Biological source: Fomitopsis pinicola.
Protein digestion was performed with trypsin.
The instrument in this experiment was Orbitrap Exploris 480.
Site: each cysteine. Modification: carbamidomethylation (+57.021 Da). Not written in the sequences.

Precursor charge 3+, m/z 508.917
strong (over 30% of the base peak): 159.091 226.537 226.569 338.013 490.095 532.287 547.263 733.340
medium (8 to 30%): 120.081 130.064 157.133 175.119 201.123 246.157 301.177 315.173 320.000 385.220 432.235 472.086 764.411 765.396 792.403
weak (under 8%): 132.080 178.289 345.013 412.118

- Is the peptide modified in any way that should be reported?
  No, none to report.

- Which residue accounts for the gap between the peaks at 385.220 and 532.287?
  The observed gap, 147.067, agrees with the residue mass of phenylalanine (F), 147.068.

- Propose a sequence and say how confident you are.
  #1 DLRFPYWDWAR: near certain

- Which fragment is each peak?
  imm. F (120.081), imm. W (159.091), y_1 (175.119), a_2 (201.123), y_2 (246.157), b_5 2+ (315.173), b_3 (385.220), y_3 (432.235), b_4 (532.287), y_4 (547.263), y_5 (733.340), a_6 (764.411), b_6 (792.403)

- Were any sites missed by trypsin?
  It contains 1, located after R3.